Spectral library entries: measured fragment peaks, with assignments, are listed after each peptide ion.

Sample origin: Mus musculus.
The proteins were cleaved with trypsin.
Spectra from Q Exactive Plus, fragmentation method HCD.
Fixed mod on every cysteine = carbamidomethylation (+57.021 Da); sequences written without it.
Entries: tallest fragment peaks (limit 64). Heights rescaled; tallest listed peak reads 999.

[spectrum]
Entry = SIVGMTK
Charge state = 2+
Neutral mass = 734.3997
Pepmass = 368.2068
56.050; 42
60.045; 132 (a1+)
69.070; 24
70.066; 349
72.081; 238 (immonium V)
74.060; 53 (immonium T)
84.045; 144
84.081; 173 (immonium K-NH3)
86.097; 723 (immonium L/I)
87.055; 69
101.071; 112
102.055; 56
104.053; 75 (immonium M)
110.071; 87
116.071; 90
120.081; 180
128.107; 42
129.065; 33
129.102; 226 (y1-H2O+)
130.086; 81 (y1-NH3+)
132.081; 23
136.075; 41
143.081; 65
143.117; 32
144.080; 25
147.112; 184 (y1+)
157.133; 194
158.091; 23
159.091; 50
161.091; 68
170.060; 85
171.076; 21
173.128; 999 (a2+)
175.118; 121
181.096; 21
185.128; 33
187.143; 36
189.086; 29
197.128; 88
201.123; 186 (b2+)
230.149; 42 (y2-H2O+)
244.165; 44
248.159; 185 (y2+)
258.144; 28
260.196; 32
261.123; 21
276.155; 21
305.160; 21
322.187; 33
327.077; 44
347.227; 48
365.718; 25
379.200; 41 (y3+)
389.180; 29
436.223; 137 (y4+)
450.245; 21
517.277; 26 (y5-H2O+)
535.288; 295 (y5+)
537.267; 37
547.343; 72
549.267; 23
551.291; 159
621.274; 25
633.381; 29
Reliability: firm, 99%